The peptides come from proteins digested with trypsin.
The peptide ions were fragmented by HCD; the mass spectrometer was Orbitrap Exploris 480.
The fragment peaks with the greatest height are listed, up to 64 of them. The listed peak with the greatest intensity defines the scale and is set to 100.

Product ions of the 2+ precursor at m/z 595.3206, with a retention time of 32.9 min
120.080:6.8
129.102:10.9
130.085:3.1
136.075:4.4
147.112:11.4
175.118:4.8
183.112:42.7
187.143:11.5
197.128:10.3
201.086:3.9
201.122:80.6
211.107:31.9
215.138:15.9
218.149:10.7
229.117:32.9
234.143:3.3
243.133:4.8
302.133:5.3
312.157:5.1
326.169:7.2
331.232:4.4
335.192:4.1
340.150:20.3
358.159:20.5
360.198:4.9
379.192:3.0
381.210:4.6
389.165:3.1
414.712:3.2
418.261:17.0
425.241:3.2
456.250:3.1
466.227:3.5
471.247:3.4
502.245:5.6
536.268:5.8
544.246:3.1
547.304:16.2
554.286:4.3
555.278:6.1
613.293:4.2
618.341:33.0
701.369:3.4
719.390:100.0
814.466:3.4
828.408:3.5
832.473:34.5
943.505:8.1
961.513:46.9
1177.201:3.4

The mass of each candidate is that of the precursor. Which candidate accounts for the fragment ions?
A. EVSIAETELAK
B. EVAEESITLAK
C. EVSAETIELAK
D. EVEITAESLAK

It is D, EVEITAESLAK. Match counts for b and y ions: 6 for A, 5 for B, 5 for C and 13 for D.

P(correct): 99%
Marked peaks:
* 147.112 = y(1)+
* 218.149 = y(2)+
* 331.232 = y(3)+
* 418.261 = y(4)+
* 547.304 = y(5)+
* 618.341 = y(6)+
* 719.390 = y(7)+
* 360.198 = y(7)++
* 832.473 = y(8)+
* 961.513 = y(9)+
* 229.117 = b(2)+
* 358.159 = b(3)+
* 471.247 = b(4)+
* 129.102 = y(1)-H2O+
* 130.085 = y(1)-NH3+
* 814.466 = y(8)-H2O+
* 943.505 = y(9)-H2O+
* 211.107 = b(2)-H2O+
* 340.150 = b(3)-H2O+
* 201.122 = a(2)+
* 187.143 = internal IT-CO
* 197.128 = internal IT-H2O
* 201.086 = internal AE
* 215.138 = internal IT
* 243.133 = internal EI
* 302.133 = internal TAE
* 389.165 = internal TAES